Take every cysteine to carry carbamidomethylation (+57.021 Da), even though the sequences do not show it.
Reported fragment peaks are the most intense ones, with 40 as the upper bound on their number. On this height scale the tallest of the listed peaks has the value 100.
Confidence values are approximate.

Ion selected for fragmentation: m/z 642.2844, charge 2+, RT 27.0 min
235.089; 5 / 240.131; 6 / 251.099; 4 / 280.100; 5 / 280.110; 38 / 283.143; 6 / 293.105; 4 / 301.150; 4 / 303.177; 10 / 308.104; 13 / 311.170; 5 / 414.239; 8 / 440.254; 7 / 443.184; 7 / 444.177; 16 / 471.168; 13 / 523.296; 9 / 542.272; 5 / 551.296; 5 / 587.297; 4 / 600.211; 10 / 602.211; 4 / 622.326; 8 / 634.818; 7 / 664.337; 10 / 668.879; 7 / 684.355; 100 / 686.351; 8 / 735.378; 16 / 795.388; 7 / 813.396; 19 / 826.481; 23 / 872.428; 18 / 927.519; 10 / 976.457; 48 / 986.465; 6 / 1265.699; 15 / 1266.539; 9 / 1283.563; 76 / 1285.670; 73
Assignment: CFYEPFHQR
P(correct): 99%
Modified residues: only the fixed ones | Formula: C59H78N16O15S | Theoretical neutral mass: 1282.5553 Da | Mass error: -0.8 ppm | Intensity explained: 52% | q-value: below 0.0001 | Protein match: Replicative DNA helicase (CCNA_01737, A0A0H3C7A8) | Protein positions: 56-64 | Residues the ladder does not order: C1-F2, F6-H7, Q8-R9
Fragment annotation:
ion	m/z
y(2)+ +QR	303.18
y(4)+ +FH	587.30
y(5)+ +P	684.36
y(6)+ +E	813.40
y(7)+ +Y	976.46
b(2)+ +CF	308.10
b(3)+ +Y	471.17
b(4)+ +E	600.21
y(6)-H2O+	795.39
a(2)+	280.11
precursor+	1283.56

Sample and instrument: In terms of species, the sample is from Caulobacter vibrioides NA1000. Digestion was done with trypsin. Spectra were acquired on timsTOF Pro.